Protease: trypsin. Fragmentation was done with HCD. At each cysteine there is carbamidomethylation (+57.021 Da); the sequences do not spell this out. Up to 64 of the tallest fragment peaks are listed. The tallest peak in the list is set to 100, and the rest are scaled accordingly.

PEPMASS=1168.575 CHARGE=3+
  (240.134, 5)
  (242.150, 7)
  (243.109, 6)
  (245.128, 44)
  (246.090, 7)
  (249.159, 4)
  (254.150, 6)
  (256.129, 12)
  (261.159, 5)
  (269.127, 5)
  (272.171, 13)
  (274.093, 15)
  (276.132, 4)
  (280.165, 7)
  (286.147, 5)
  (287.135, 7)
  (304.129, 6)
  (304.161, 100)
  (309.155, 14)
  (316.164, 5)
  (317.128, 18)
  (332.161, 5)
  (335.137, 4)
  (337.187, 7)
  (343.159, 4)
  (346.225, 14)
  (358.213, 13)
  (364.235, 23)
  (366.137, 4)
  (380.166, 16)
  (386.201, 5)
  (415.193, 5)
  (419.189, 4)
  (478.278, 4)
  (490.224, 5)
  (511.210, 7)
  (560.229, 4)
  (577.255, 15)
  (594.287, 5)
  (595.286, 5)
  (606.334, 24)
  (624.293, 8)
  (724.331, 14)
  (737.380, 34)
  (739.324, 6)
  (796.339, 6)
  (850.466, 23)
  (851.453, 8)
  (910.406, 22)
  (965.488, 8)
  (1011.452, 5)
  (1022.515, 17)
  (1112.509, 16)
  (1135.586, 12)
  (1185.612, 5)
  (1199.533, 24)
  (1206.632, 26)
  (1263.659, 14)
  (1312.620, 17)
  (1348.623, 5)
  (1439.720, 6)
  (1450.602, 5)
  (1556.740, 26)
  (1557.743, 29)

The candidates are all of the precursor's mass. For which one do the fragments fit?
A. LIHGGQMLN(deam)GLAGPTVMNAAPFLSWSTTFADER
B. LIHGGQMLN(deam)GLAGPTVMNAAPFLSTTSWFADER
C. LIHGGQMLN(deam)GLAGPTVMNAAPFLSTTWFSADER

Option C. In terms of matched b and y ions, the counts are 17 for A, 19 for B and 21 for C.

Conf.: high
Identified fragments: 304.161: y(2), 245.128: int PF, 737.380: b(7), 1557.743: y(13) 13C, 1556.740: y(13), 1206.632: b(12), 1199.533: y(10), 606.334: b(6), 850.466: b(8), 364.235: b(3), 910.406: y(7), 317.128: int GQM, 1022.515: b(10), 1312.620: y(11), 380.166: int HGGQ, 1112.509: y(9), 577.255: y(5), 1263.659: b(13), 346.225: b(3)-H2O, 724.331: y(6), 358.213: int PFL, 1135.586: b(11), 256.129: int GPT, 965.488: b(9), 246.090: int MN, 287.135: y(2)-NH3, 242.150: int GLA, 243.109: int GGQ, 332.161: int TVM, 240.134: int AAP, 1011.452: y(8), 286.147: y(2)-H2O, 316.164: int APF, 490.224: y(4), 261.159: int FL, 560.229: y(5)-NH3, 478.278: b(5), 419.189: y(3)